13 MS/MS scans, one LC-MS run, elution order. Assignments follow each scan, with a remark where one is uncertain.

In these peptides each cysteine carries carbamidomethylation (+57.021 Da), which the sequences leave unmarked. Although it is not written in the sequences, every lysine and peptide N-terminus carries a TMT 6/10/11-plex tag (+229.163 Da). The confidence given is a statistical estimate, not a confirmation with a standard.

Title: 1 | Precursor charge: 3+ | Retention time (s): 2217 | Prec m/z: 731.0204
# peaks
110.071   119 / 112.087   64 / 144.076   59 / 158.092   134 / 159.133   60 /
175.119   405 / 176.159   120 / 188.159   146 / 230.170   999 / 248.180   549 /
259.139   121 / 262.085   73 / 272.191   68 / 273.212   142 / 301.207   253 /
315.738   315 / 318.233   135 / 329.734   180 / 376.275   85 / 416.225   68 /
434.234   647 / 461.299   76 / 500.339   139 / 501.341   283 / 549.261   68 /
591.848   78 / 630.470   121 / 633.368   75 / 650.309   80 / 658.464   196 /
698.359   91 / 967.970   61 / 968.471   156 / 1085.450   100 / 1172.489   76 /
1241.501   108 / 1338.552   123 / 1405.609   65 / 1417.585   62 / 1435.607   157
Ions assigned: 175.119 (y(1)), 434.234 (y(4)), 549.261 (y(5)), 650.309 (y(6)), 1085.450 (y(10)), 1172.489 (y(11)), 301.207 (b(1)), 658.464 (b(2)), 329.734 (b(2)^2), 158.092 (y(1)-NH3), 259.139 (y(2)-NH3), 416.225 (y(4)-H2O), 1241.501 (y(12)-H3PO4), 1338.552 (y(13)-H3PO4), 1435.607 (y(14)-H3PO4), 461.299 (b(5)-H3PO4^2), 591.848 (b(8)-H3PO4^2), 273.212 (a(1)), 630.470 (a(2)), 698.359 (parent-H3PO4^3), 262.085 (int(TC)), 112.087 (imm R-NH3), 230.170 (cleaved tag)
Potential peptides:
#1 AKPPS[Phospho]SSSTCTDSATR: 98%

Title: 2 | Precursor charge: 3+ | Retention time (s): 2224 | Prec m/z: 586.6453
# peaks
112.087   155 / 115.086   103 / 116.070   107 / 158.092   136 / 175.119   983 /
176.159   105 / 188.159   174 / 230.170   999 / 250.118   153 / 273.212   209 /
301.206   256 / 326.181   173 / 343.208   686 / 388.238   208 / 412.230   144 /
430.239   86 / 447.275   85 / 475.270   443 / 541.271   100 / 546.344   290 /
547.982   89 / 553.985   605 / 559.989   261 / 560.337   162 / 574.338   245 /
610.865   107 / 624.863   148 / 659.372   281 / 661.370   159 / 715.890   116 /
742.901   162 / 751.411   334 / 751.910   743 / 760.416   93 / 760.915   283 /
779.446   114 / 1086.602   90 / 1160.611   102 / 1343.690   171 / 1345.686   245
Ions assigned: 175.119 (y(1)), 343.208 (y(3)), 301.206 (b(1)), 388.238 (b(2)), 475.270 (b(3)), 574.338 (b(4)), 661.370 (b(5)), 560.337 (b(7)^2), 624.863 (b(8)^2), 158.092 (y(1)-NH3), 326.181 (y(3)-NH3), 412.230 (y(4)-H3PO4), 541.271 (y(5)-H3PO4), 1086.602 (y(8)-H3PO4), 659.372 (b(9)-H3PO4^2), 273.212 (a(1)), 447.275 (a(3)), 546.344 (a(4)), 553.985 (parent-H3PO4^3), 112.087 (imm R-NH3), 230.170 (cleaved tag)
Potential peptides:
#1 ASSVSTKES[Phospho]PAR: 98%

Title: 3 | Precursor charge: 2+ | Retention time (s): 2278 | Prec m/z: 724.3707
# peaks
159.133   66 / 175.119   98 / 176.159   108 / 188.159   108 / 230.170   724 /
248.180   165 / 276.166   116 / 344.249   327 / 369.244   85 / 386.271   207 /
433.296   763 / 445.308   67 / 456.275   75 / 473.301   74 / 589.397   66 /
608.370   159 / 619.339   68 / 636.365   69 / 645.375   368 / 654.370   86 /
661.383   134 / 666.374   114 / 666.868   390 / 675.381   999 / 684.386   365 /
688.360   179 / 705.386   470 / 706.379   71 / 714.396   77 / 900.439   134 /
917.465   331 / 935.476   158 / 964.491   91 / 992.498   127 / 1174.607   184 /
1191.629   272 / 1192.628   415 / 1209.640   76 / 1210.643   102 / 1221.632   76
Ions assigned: 433.296 (y(2)), 645.375 (y(4)), 386.271 (b(1)), 473.301 (b(2)), 636.365 (b(3)), 714.396 (y(5)-H3PO4), 964.491 (y(7)-H3PO4), 456.275 (b(2)-NH3), 619.339 (b(3)-NH3), 705.386 (b(4)-H3PO4), 917.465 (b(6)-H3PO4), 445.308 (a(2)), 608.370 (a(3)), 675.381 (parent-H3PO4^2), 230.170 (cleaved tag)
Potential peptides:
#1 RSYS[Phospho]PDGK: 99%

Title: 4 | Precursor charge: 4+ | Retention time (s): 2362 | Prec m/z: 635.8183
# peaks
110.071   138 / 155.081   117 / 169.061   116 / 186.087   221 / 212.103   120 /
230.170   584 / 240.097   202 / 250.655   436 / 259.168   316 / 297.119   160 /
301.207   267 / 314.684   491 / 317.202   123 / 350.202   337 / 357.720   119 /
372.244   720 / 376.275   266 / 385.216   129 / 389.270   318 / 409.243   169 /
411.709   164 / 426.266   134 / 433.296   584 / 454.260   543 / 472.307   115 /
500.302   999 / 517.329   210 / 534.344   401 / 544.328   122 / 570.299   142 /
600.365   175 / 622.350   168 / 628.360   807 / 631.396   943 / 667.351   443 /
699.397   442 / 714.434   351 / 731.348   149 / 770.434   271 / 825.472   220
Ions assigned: 376.275 (y(1)), 433.296 (y(2)), 534.344 (y(3)), 631.396 (y(4)), 301.207 (b(1)), 372.244 (b(2)), 500.302 (b(3)), 628.360 (b(4)), 699.397 (b(5)), 770.434 (b(6)), 714.434 (y(5)-H3PO4), 357.720 (y(5)-H3PO4^2), 472.307 (a(3)), 600.365 (a(4)), 186.087 (int(GQ)), 230.170 (cleaved tag)
Potential peptides:
#1 AAQQAASSSGQGQQAQT[Phospho]PTGK: 95%

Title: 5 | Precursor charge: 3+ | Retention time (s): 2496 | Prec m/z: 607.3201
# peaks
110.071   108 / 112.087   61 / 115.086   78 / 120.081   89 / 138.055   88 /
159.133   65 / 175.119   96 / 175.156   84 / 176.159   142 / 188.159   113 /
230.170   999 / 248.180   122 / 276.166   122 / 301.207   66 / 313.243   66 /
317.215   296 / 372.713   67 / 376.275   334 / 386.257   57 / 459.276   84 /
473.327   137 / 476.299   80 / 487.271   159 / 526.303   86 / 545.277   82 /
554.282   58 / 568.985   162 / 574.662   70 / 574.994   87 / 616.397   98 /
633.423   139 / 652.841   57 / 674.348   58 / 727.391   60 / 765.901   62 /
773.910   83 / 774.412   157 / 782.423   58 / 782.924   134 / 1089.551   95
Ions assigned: 376.275 (y(1)), 633.423 (y(3)), 317.215 (y(3)^2), 301.207 (b(1)), 487.271 (b(3)), 372.713 (b(5)^2), 616.397 (y(3)-NH3), 727.391 (b(5)-NH3), 1089.551 (b(8)-H3PO4), 545.277 (b(8)-H3PO4^2), 459.276 (a(3)), 574.662 (parent-H3PO4^3), 112.087 (imm R-NH3), 120.081 (imm F), 230.170 (cleaved tag), 574.994 (parent-H3PO4^3+i)
Potential peptides:
#1 AGETRFT[Phospho]DTRK: 95%

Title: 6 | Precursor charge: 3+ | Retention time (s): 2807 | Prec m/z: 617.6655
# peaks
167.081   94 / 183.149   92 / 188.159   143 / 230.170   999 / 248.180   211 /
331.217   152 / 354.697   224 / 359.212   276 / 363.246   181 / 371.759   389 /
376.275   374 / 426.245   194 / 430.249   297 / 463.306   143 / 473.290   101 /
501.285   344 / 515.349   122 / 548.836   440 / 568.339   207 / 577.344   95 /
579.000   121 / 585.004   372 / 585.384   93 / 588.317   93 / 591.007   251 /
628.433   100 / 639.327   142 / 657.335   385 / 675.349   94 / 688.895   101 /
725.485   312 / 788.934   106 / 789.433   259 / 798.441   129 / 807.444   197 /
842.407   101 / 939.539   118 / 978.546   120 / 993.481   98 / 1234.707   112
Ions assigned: 376.275 (y(1)), 371.759 (y(4)^2), 548.836 (y(8)^2), 359.212 (b(1)), 430.249 (b(2)), 501.285 (b(3)), 588.317 (b(4)), 515.349 (y(2)-NH3), 628.433 (y(3)-NH3), 725.485 (y(4)-NH3), 363.246 (y(4)-NH3^2), 657.335 (b(5)-H3PO4), 331.217 (a(1)), 473.290 (a(3)), 585.004 (parent-H3PO4^3), 230.170 (cleaved tag)
Potential peptides:
#1 EAASS[Phospho]PAGEPLRK: 98%

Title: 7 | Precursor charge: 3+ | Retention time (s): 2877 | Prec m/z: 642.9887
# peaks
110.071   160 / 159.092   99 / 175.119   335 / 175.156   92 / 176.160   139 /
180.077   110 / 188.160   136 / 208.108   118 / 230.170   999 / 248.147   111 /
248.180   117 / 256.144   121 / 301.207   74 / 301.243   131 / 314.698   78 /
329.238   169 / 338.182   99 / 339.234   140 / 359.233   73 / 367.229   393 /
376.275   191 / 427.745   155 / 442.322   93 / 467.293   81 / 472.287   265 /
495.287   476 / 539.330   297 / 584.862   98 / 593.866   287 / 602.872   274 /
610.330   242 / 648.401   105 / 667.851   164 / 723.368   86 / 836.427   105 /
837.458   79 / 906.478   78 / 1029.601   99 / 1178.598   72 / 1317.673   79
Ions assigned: 175.119 (y(1)), 472.287 (y(4)), 314.698 (y(5)^2), 427.745 (y(7)^2), 367.229 (b(1)), 495.287 (b(2)), 248.147 (b(2)^2), 906.478 (b(5)), 837.458 (y(7)-NH3), 667.851 (y(11)-H3PO4^2), 339.234 (a(1)), 467.293 (a(2)), 610.330 (parent-H3PO4^3), 110.071 (imm H), 159.092 (imm W), 230.170 (cleaved tag)
Potential peptides:
#1 HQPWQS[Phospho]PERPLSR: 99%

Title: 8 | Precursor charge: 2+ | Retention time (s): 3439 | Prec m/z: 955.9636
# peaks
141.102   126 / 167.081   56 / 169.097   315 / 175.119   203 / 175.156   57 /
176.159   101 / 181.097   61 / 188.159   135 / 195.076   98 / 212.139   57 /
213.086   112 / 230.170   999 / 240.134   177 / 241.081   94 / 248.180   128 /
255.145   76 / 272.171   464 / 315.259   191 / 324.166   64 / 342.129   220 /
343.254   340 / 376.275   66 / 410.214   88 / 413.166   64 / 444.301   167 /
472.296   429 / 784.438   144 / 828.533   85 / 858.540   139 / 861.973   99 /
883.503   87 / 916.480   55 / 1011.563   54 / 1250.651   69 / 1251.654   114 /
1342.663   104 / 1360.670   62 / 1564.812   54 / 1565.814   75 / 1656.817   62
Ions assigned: 175.119 (y(1)), 272.171 (y(2)), 343.254 (b(1)), 472.296 (b(2)), 784.438 (b(5)), 883.503 (b(6)), 1011.563 (b(7)), 255.145 (y(2)-NH3), 315.259 (a(1)), 444.301 (a(2)), 230.170 (cleaved tag)
Potential peptides:
#1 LEPTNVQTVTCS[Phospho]PR: 85%
#2 LEPTNVQT[Phospho]VTCSPR: 5%

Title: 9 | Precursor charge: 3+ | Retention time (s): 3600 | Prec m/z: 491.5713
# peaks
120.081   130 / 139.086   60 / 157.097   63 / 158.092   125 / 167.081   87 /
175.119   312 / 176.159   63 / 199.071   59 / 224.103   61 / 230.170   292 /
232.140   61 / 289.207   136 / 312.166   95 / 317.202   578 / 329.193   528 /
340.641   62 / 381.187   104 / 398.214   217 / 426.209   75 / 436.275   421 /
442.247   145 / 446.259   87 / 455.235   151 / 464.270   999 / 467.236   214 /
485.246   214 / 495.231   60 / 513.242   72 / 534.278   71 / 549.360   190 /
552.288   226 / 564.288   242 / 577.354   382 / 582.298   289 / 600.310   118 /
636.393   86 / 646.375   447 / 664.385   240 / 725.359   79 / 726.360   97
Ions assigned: 175.119 (y(1)), 232.140 (y(2)), 329.193 (y(3)), 340.641 (y(6)^2), 317.202 (b(1)), 464.270 (b(2)), 577.354 (b(3)), 664.385 (b(4)), 158.092 (y(1)-NH3), 312.166 (y(3)-NH3), 398.214 (y(4)-H3PO4), 485.246 (y(5)-H3PO4), 582.298 (y(6)-H3PO4), 446.259 (b(2)-H2O), 646.375 (b(4)-H2O), 289.207 (a(1)), 436.275 (a(2)), 549.360 (a(3)), 636.393 (a(4)), 120.081 (imm F), 230.170 (cleaved tag)
Potential peptides:
#1 SFLSEPSS[Phospho]PGR: 95%

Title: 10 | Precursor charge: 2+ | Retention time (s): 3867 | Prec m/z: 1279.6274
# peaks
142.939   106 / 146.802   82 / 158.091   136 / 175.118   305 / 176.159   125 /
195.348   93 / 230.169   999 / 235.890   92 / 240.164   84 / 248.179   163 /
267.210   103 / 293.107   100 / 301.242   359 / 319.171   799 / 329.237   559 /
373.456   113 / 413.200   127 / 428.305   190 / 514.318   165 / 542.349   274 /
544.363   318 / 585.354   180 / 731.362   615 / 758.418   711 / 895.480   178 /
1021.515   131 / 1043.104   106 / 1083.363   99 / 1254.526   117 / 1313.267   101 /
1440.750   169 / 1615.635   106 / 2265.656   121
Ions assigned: 175.118 (y(1)), 319.171 (y(3)), 731.362 (y(7)), 329.237 (b(1)), 428.305 (b(2)), 542.349 (b(3)), 758.418 (b(5)), 895.480 (b(6)), 158.091 (y(1)-NH3), 1021.515 (b(8)-H3PO4), 301.242 (a(1)), 413.200 (int(PVTD)), 230.169 (cleaved tag)
Potential peptides:
#1 VVNTDHGS[Phospho]PEQLQIPVTDSGR: 90%

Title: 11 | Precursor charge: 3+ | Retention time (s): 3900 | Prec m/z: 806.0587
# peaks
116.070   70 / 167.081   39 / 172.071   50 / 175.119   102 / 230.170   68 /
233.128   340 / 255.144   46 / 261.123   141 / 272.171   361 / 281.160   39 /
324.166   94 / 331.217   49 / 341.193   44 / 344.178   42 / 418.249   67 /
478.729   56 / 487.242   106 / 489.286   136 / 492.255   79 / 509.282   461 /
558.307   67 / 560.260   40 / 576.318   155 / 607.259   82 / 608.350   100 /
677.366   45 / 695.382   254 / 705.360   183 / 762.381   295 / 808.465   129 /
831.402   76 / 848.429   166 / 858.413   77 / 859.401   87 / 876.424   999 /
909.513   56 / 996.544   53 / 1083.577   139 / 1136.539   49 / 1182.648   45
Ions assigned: 175.119 (y(1)), 272.171 (y(2)), 607.259 (y(5)), 331.217 (b(1)), 418.249 (b(2)), 489.286 (b(3)), 576.318 (b(4)), 705.360 (b(5)), 762.381 (b(6)), 876.424 (b(7)), 1136.539 (b(9)), 255.144 (y(2)-NH3), 341.193 (y(3)-H3PO4), 509.282 (y(5)-H3PO4), 608.350 (y(6)-H3PO4), 695.382 (y(7)-H3PO4), 808.465 (y(8)-H3PO4), 909.513 (y(9)-H3PO4), 996.544 (y(10)-H3PO4), 1083.577 (y(11)-H3PO4), 1182.648 (y(12)-H3PO4), 558.307 (b(4)-H2O), 858.413 (b(7)-H2O), 859.401 (b(7)-NH3), 677.366 (a(5)), 848.429 (a(7)), 172.071 (int(GN)), 233.128 (int(PY-CO)), 261.123 (int(PY)), 230.170 (cleaved tag)
Potential peptides:
#1 TSASEGNPYVSSTLSVPAS[Phospho]PR: 99%

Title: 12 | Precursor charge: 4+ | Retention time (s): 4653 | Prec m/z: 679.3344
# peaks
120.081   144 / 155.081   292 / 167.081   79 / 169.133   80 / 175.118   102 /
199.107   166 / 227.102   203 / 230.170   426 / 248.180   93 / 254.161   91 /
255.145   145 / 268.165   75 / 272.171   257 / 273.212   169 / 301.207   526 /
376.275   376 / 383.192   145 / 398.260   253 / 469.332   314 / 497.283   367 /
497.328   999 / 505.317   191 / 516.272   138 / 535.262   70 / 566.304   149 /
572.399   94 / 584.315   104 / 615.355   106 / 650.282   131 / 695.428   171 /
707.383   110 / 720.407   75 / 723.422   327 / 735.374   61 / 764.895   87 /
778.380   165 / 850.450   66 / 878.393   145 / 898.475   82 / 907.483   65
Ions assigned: 175.118 (y(1)), 272.171 (y(2)), 497.283 (y(4)), 301.207 (b(1)), 398.260 (b(2)), 497.328 (b(3)), 723.422 (b(5)), 254.161 (y(2)-H2O), 255.145 (y(2)-NH3), 566.304 (y(5)-H3PO4), 778.380 (y(7)-H3PO4), 516.272 (y(9)-H3PO4^2), 273.212 (a(1)), 469.332 (a(3)), 695.428 (a(5)), 155.081 (int(PG)), 199.107 (int(PE-CO)), 227.102 (int(PE)), 268.165 (int(PGL)), 383.192 (int(PGLD)), 230.170 (cleaved tag)
Potential peptides:
#1 APVPEPGLDLSLS[Phospho]PRPDS[Phospho]PQPR: 70%
#2 APVPEPGLDLS[Phospho]LSPRPDS[Phospho]PQPR: 20%

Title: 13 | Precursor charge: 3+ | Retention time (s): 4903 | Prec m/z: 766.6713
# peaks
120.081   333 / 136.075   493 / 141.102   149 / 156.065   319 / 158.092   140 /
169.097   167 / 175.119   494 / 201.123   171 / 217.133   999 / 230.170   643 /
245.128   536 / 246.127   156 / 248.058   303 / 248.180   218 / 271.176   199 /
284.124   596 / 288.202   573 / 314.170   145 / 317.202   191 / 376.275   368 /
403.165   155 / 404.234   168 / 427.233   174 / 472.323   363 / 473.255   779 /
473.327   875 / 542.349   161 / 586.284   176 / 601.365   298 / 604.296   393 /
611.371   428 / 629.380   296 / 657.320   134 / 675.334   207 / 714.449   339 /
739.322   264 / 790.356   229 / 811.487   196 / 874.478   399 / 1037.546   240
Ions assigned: 175.119 (y(1)), 288.202 (y(2)), 472.323 (y(4)), 601.365 (y(5)), 714.449 (y(6)), 874.478 (y(7)), 1037.546 (y(8)), 317.202 (b(1)), 404.234 (b(2)), 158.092 (y(1)-NH3), 271.176 (y(2)-NH3), 473.255 (b(3)-H3PO4), 604.296 (b(4)-H3PO4), 675.334 (b(5)-H3PO4), 790.356 (b(6)-H3PO4), 314.170 (int(LEA)), 403.165 (int(CLE)), 136.075 (imm Y), 230.170 (cleaved tag)
Potential peptides:
#1 SSS[Phospho]MADGDNSYCLEAIIR: 95%

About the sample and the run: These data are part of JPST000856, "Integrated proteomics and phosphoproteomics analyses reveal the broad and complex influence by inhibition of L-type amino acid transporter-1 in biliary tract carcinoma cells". The sample originates from Homo sapiens. Sample conditions: strain: KKU-213; material: biliary tract cancer cells; extract: IMAC phosphopeptide enrichment. Proteins were subjected to digestion with trypsin. Mass spectrometer: Q Exactive.